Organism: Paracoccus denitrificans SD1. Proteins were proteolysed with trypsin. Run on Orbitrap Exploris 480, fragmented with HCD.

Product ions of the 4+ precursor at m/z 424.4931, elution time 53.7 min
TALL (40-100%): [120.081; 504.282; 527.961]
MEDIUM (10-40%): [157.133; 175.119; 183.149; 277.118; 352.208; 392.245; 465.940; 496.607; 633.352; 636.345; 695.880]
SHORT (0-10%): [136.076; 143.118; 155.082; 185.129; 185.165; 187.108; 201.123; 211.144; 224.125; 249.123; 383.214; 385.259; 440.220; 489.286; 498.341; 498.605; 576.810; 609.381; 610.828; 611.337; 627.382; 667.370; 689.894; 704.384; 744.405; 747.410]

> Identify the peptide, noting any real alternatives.
LADLIDRDREPLLR
Confidence in the match: very strong, 99%

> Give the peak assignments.
175.119 [y1 +R] | 498.341 [y4 +PLL] | 627.382 [y5 +E] | 392.245 [y6²⁺ +R] | 352.208 [y8³⁺ +RD] | 465.940 [y11³⁺ +LID] | 504.282 [y12³⁺ +D] | 527.961 [y13³⁺ +A] | 185.129 [b2 +LA] | 704.384 [b12²⁺] | 576.810 [y9-NH3²⁺] | 633.352 [y10-NH3²⁺] | 689.894 [y11-NH3²⁺] | 747.410 [y12-NH3²⁺] | 157.133 [a2] | 183.149 [PL-CO internal] | 211.144 [PL internal]